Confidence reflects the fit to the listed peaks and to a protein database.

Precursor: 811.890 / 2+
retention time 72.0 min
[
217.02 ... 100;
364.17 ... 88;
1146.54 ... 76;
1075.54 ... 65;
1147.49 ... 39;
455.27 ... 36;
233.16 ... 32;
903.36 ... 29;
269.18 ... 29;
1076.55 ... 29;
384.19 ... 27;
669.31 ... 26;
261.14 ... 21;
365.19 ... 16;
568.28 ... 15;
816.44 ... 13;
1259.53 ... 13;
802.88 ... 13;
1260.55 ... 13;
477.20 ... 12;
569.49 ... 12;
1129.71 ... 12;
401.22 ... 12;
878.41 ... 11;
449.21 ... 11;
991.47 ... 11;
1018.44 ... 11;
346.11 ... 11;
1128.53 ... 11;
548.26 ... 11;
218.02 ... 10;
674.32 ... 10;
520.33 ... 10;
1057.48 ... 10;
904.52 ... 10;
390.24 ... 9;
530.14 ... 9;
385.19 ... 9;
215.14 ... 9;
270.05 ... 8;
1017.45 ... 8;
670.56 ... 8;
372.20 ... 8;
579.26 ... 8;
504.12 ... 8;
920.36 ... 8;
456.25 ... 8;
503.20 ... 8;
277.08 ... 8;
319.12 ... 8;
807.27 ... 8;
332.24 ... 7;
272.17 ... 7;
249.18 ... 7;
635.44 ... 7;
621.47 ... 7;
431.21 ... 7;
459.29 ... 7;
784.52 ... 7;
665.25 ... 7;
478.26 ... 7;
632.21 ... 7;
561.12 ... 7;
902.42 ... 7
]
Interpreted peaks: 217.02 b2, 364.17 b3, 1146.54 y11, 1075.54 y10, 1147.49 y11 isotope, 455.27 y4, 903.36 y8, 269.18 y2, 1076.55 y10 isotope, 384.19 y3, 669.31 y6, 365.19 b3 isotope, 568.28 y5, 816.44 y7, 1259.53 y12, 802.88 precursor-H2O++, 1260.55 y12 isotope, 477.20 b4, 449.21 a4, 1018.44 y9, 346.11 b3-H2O, 1128.53 y11-H2O, 548.26 b5, 520.33 a5, 1057.48 y10-H2O, 904.52 y8 isotope, 385.19 y3 isotope, 456.25 y4 isotope, 807.27 b8, 621.47 y12-H2O++, 459.29 b4-H2O
Plausible peptides:
* SEFLAGDSFTLADLH (confidence 99%)
Cleavages seen: 12 of 14 | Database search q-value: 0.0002 | Observed mass: 1621.765 Da | Stretches of unproven order: S1-E2, L14-H15

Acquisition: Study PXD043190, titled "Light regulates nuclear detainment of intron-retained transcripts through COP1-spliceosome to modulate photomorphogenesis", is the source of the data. The biological material was derived from Arabidopsis thaliana. Recorded for this sample: genotype: DCS6 overexpression (YFP tag); treatment: immunoprecipitation bait DCS6 (YFP tag). Digestion of the proteins employed trypsin. Spectra were recorded on Orbitrap Fusion using HCD fragmentation. Expect fragment mass errors of up to 0.5 m/z.